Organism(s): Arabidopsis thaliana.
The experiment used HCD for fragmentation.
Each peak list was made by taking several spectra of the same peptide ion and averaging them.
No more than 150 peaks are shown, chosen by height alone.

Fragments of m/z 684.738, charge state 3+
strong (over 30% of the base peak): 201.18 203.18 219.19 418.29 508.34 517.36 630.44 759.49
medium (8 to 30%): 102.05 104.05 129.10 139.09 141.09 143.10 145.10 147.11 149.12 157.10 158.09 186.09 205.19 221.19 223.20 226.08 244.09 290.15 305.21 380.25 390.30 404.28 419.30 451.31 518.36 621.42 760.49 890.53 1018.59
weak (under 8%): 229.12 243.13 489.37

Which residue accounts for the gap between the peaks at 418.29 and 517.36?
Observed 99.07, residue mass 99.07, matched to valine (V).

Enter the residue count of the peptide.
The peptide is 14 residues long.

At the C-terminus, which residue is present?
Lysine, K.

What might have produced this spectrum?
(itraq8)-IVLEMAGVENALGK(itraq8) [very strong, 99%]

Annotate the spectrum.
b1 (418.29) | b4 (759.49) | b2 (517.36) | y2 (508.34) | b3 (630.44) | int(GV-CO) (129.10) | y1 (451.31) | b7 (1018.59) | b4+i (760.49) | b5 (890.53) | imm(M) (104.05) | intact tag (305.21) | imm(E) (102.05) | y3 (621.42) | int(EN-H2O) (226.08) | b2+i (518.36) | a1 (390.30) | b1+i (419.30) | int(GV) (157.10) | int(EN) (244.09) | int(NA-CO) (158.09) | int(NA) (186.09) | int(LE) (243.13) | int(VE) (229.12) | a2 (489.37)

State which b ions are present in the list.
b1, b2, b3, b4, b5 and b7.

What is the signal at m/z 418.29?
m/z 418.29 is labelled b1, which refers to the first residue (I), charge 1+.